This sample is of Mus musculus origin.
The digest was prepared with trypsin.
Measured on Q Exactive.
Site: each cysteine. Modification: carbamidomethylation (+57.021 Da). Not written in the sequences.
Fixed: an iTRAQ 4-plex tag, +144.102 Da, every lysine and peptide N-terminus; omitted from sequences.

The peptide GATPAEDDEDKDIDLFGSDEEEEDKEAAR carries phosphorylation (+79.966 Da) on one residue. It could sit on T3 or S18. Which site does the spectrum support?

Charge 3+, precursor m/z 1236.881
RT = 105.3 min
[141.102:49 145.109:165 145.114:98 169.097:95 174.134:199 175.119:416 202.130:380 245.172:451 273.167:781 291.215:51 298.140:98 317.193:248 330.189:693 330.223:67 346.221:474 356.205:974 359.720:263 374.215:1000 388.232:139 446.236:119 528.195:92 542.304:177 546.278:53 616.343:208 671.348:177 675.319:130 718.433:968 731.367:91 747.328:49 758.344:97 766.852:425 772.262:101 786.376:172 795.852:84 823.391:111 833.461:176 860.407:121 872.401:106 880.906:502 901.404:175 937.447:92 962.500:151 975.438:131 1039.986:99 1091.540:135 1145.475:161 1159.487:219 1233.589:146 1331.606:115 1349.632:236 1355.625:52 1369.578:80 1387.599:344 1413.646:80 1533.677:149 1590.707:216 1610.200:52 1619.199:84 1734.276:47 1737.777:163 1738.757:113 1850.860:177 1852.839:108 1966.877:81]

The modification is located at S18, i.e. GATPAEDDEDKDIDLFGS(+79.97)DEEEEDKEAAR. The fragment evidence, b3 at 374.215, b12^2 at 766.852 and b14^2 at 880.906, agrees with S18 but not with T3.

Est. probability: 99%
Labelled peaks: internal PA-CO = 141.10, intact tag = 145.11, internal PA = 169.10, a1 = 174.13, y1 = 175.12, b1 = 202.13, a2 = 245.17, b2 = 273.17, internal PAE = 298.14, y3 = 317.19, a3 = 346.22, b3-H2O = 356.21, y5^2 = 359.72, b3 = 374.22, internal DK = 388.23, y4 = 446.24, internal PAEDD = 528.20, b5 = 542.30, y8^2 = 546.28, internal DKDI = 616.34, b6 = 671.35, y10^2 = 675.32, y5 = 718.43, b12-NH3^2 = 758.34, b12^2 = 766.85, b7 = 786.38, y13-H3PO4^2 = 795.85, b13^2 = 823.39, y6 = 833.46, b14-NH3^2 = 872.40, b14^2 = 880.91, b8 = 901.40, b15^2 = 937.45, y7 = 962.50, y17-H3PO4^2 = 1039.99, y8 = 1091.54, b10 = 1145.48, y19-H3PO4^2 = 1233.59, y10-H2O = 1331.61, y10 = 1349.63, y21-H3PO4^2 = 1355.63, y12-H3PO4 = 1533.68, y13-H3PO4 = 1590.71, y14-H3PO4 = 1737.78, y15-H3PO4 = 1850.86